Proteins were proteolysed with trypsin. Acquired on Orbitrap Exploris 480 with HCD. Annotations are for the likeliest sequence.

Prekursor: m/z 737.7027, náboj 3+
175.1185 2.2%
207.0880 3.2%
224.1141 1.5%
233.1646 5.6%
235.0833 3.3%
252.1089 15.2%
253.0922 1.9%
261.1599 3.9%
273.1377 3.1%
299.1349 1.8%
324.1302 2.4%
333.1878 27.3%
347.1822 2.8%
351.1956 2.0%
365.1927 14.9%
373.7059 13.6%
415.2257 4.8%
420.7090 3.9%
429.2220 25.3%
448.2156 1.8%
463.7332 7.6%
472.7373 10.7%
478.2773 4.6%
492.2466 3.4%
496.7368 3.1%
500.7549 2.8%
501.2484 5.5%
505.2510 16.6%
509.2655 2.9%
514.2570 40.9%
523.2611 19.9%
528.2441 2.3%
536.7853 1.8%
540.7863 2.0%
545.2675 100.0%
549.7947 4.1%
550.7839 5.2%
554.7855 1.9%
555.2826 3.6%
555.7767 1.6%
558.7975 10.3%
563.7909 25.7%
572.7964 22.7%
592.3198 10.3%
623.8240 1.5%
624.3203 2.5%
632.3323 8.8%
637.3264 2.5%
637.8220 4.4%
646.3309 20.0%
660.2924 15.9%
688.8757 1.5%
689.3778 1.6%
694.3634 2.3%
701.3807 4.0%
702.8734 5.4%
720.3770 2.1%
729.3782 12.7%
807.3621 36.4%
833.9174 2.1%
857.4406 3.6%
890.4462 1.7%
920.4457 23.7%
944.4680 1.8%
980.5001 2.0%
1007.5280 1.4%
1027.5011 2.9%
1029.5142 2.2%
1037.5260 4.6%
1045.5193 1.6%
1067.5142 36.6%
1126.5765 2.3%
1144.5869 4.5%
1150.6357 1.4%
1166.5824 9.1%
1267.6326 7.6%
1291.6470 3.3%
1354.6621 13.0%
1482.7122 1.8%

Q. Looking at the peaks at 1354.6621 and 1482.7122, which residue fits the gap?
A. For a gap of 128.0501, the match is glutamine (Q), with residue mass 128.0586.

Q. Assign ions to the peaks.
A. {"175.1185": "y1+ +R", "333.1878": "y3+ +TG", "448.2156": "y4+ +D", "545.2675": "y5+ +P", "273.1377": "y5++", "660.2924": "y6+ +D", "807.3621": "y7+ +F", "920.4457": "y8+ +L", "1067.5142": "y9+ +F", "1166.5824": "y10+ +V", "1267.6326": "y11+ +T", "1354.6621": "y12+ +S", "1482.7122": "y13+ +Q", "980.5001": "y17++", "1037.5260": "y18++ +N", "252.1089": "b2+ +HN", "365.1927": "b3+ +L", "478.2773": "b4+ +I", "592.3198": "b5+ +N", "729.3782": "b6+ +H", "857.4406": "b7+ +Q", "429.2220": "b7++", "944.4680": "b8+ +S", "472.7373": "b8++", "1045.5193": "b9+ +T", "523.2611": "b9++", "1144.5869": "b10+ +V", "572.7964": "b10++", "1291.6470": "b11+ +F", "646.3309": "b11++", "702.8734": "b12++ +L", "833.9174": "b14++ +FD", "528.2441": "y5-NH3+", "235.0833": "b2-NH3+", "347.1822": "b3-H2O+", "420.7090": "b7-NH3++", "463.7332": "b8-H2O++", "1027.5011": "b9-H2O+", "514.2570": "b9-H2O++", "1126.5765": "b10-H2O+", "563.7909": "b10-H2O++", "637.3264": "b11-H2O++", "637.8220": "b11-NH3++", "694.3634": "b12-NH3++", "224.1141": "a2+", "701.3807": "a6+", "233.1646": "int. FL-CO", "261.1599": "int. FL"}

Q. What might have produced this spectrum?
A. HNLINHQSTVFLFDPDTGR
Estimated confidence: near certain

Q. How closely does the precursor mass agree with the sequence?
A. The error is -0.3 ppm, given a calculated m/z of 737.7029.

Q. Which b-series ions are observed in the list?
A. b2, b3, b4, b5, b6, b7, b8, b9, b10, b11, b12 and b14.

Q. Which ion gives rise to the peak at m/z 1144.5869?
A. The ion observed at m/z 1144.5869 is b10+. It represents the first 10 residues (HNLINHQSTV), charge 1+.